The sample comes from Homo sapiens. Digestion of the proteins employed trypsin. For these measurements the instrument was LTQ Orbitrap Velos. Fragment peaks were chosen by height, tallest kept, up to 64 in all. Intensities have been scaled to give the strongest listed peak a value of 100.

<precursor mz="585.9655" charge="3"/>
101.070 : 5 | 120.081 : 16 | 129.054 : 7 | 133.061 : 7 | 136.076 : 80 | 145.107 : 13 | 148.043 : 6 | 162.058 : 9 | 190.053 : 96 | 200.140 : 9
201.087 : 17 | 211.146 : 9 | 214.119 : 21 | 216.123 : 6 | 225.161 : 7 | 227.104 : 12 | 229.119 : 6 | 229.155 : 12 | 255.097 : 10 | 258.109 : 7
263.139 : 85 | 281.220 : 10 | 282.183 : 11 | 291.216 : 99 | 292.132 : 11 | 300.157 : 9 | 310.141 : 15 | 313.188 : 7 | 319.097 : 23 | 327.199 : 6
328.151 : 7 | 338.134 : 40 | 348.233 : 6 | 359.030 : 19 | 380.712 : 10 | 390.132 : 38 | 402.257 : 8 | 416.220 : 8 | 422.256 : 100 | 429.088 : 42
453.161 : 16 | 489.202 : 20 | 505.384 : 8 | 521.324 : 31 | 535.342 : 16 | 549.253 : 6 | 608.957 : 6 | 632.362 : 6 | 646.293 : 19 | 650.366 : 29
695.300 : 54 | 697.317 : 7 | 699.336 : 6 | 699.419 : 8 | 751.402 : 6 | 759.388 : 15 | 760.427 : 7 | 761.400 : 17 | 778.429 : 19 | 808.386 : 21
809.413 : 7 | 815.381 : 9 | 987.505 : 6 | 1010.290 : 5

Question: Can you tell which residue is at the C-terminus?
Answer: That is lysine (K).

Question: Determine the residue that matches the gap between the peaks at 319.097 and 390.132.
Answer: Gap of 71.035 observed, consistent with residue mass 71.037 for alanine (A).

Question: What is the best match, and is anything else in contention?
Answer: [+42.0106]-M[+15.9949]EAVVNLYQEVMK[+144.1021] (confidence 0.99)

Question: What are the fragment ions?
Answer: 101.070: immonium Q, 136.076: immonium Y, 162.058: a(1), 190.053: b(1), 201.087: internal EA, 214.119: internal VN, 229.119: internal EV, 255.097: b(2)-64, 258.109: internal QE, 291.216: y(1), 292.132: internal YQ, 300.157: internal EAV, 313.188: internal VVN, 319.097: b(2), 380.712: y(5)-18^2, 390.132: b(3), 422.256: y(2), 489.202: b(4), 521.324: y(3), 632.362: y(4)-18, 650.366: y(4), 751.402: b(7)-64, 761.400: y(5)-17, 778.429: y(5)

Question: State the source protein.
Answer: Very long chain fatty acid elongase 1 (ELOVL1, Q9BW60), residues 1 to 13.

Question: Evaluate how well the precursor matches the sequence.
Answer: The calculated m/z equals 585.9641; accordingly, the error equals +2.4 ppm.

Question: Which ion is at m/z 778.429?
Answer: The peak at m/z 778.429 belongs to y(5), i.e. the last 5 residues (QEVMK), charge 1+.

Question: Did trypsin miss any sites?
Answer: The peptide contains none.